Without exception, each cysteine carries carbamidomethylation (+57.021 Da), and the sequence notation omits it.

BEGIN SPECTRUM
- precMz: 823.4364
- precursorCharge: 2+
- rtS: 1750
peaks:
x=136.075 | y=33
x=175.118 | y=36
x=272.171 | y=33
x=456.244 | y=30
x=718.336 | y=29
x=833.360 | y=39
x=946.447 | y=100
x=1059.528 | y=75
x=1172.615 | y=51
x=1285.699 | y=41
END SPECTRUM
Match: TSATLLIIDDDDVVR
Match confidence: 99%
Alternative assignments: none found
Monoisotopic mass: 1644.8570 Da | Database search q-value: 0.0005
Explained peaks: 946.45 -> y(8)+, 1059.53 -> y(9)+, 1172.62 -> y(10)+, 1285.70 -> y(11)+, 833.36 -> y(7)+, 175.12 -> y(1)+, 456.24 -> b(5)-H2O+, 718.34 -> y(6)+

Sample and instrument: Recorded for this sample: material: biological traces on historical clothing; extract: SDS-PAGE single band, trypsin digest. The proteins had been digested by trypsin. The spectra were recorded on Orbitrap Astral.